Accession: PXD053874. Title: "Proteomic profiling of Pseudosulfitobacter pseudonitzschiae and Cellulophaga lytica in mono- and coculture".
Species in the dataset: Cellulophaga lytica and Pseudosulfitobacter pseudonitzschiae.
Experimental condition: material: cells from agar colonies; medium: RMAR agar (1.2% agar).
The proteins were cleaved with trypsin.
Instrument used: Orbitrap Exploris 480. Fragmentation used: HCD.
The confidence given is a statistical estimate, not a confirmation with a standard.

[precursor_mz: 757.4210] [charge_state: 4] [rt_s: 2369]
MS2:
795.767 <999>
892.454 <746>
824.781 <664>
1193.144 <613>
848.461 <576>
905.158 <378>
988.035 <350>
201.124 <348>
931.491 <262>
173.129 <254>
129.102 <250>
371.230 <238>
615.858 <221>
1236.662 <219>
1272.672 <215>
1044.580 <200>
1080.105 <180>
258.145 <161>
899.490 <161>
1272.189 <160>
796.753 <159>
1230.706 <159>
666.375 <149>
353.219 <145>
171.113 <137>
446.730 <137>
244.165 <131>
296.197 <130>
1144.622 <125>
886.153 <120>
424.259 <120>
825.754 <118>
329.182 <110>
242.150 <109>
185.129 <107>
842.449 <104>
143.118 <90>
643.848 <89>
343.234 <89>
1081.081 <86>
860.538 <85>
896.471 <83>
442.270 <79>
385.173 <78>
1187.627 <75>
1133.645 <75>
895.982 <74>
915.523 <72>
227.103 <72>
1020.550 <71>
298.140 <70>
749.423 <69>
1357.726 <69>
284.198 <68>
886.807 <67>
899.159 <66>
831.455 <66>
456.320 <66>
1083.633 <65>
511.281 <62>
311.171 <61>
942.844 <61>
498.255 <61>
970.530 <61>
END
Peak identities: 143.118: int. IG-CO | 171.113: int. IG | 173.129: a2 | 185.129: int. LA | 201.124: b2 | 227.103: int. PE | 242.150: int. GLA | 258.145: int. SIG | 284.198: int. IGL | 296.197: b3-H2O | 298.140: int. PEA | 311.171: int. TIN-H2O | 329.182: int. TIN | 343.234: a4 | 353.219: b4-H2O | 371.230: b4 | 385.173: int. ASPE | 446.730: y7++ | 795.767: y21+++ | 824.781: y22+++ | 831.455: y14++ | 848.461: y23+++ | 886.153: y24+++ | 892.454: y7 | 895.982: y15++ | 905.158: y25+++ | 931.491: y16++ | 942.844: y26+++ | 988.035: y17++ | 1020.550: y8 | 1044.580: y18++ | 1080.105: y19++ | 1133.645: y9 | 1144.622: y20++ | 1193.144: y21++ | 1236.662: y22++ | 1272.189: y23++
Best hit: ISIGLASPEAILAESRGEVLKPETINYR 0.99
Modified residues: none | Elemental formula: C134H224N36O43 | Calculated monoisotopic mass: 3025.6448 Da | Backbone bonds with an ion: 16 of 27 | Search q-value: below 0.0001 | Precursor neutral mass: 3025.655 Da | Residues the ladder does not order: I1-S2, S15-V19, P22-R28